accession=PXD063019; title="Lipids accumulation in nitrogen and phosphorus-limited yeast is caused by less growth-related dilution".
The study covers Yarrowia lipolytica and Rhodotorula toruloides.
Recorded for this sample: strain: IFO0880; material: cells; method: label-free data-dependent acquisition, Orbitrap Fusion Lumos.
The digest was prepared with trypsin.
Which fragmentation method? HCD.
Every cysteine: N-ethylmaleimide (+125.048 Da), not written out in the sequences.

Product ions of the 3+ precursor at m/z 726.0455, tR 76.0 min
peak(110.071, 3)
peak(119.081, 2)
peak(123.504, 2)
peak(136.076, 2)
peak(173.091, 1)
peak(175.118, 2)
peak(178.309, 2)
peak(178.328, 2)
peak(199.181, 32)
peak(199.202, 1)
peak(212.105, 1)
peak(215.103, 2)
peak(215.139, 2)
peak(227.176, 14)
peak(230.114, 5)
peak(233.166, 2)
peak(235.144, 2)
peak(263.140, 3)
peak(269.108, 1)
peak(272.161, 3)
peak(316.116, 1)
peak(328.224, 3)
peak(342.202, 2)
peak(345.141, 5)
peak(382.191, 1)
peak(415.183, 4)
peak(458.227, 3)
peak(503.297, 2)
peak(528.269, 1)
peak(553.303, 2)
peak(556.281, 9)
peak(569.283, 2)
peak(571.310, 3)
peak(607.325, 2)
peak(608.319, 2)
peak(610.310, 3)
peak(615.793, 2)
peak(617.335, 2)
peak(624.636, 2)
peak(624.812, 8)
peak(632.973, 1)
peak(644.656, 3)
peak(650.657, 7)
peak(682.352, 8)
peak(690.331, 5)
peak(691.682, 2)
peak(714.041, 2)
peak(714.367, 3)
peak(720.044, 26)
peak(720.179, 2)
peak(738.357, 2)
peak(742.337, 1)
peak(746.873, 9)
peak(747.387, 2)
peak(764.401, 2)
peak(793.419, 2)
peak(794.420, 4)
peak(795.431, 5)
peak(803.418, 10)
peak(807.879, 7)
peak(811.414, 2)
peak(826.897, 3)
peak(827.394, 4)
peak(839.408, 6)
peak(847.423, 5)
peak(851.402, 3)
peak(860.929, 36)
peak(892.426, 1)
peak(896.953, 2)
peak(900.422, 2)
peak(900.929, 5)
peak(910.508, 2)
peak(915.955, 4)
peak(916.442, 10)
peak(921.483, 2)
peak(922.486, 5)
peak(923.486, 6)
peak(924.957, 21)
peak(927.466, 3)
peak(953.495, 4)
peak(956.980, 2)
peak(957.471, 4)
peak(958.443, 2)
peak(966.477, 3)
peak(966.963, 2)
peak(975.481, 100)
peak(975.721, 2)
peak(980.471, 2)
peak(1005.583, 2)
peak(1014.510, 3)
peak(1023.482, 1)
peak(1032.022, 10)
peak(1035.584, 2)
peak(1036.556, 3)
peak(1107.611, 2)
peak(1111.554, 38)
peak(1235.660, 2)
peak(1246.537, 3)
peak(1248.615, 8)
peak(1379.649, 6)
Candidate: LLTQDLIMHPSYFNQSLR (confidence 99%)
Mods: none | Chemical formula: C98H154N26O28S | Error: +0.0 ppm | Matched intensity: 72% | Source protein: RHTO0S21e02696g1_1 (FGENESH: predicted gene_9.1, A0A061BG80) | Location: 6-23 | Organism: Rhodotorula toruloides | Observed mass: 2175.115 Da
Identified fragments: 175.118: y_1; 503.297: y_4; 617.335: y_5; 764.401: y_6; 927.466: y_7; 1014.510: y_8; 1111.554: y_9; 556.281: y_9^2+; 1248.615: y_10; 624.812: y_10^2+; 1379.649: y_11; 690.331: y_11^2+; 746.873: y_12^2+; 803.418: y_13^2+; 860.929: y_14^2+; 924.957: y_15^2+; 975.481: y_16^2+; 650.657: y_16^3+; 1032.022: y_17^2+; 227.176: b_2; 328.224: b_3; 571.310: b_5; 738.357: y_12-NH3^2+; 915.955: y_15-H2O^2+; 916.442: y_15-NH3^2+; 966.477: y_16-H2O^2+; 966.963: y_16-NH3^2+; 553.303: b_5-H2O; 910.508: b_8-H2O; 199.181: a_2; 720.044: precursor-H2O^3+; 212.105: int TQ-H2O; 215.139: int LT; 230.114: int TQ; 269.108: int MH; 342.202: int DLI; 345.141: int TQD; 382.191: int IMH; 458.227: int LTQD; 110.071: imm H; 136.076: imm Y
Further peaks fit a co-eluting peptide: VDEAIQSVFDAVR, charge 2, m/z 724.87; its peaks: 215.103: b_2; 415.183: b_4; 528.269: b_5; 607.325: y_5; 793.419: y_7; 921.483: y_8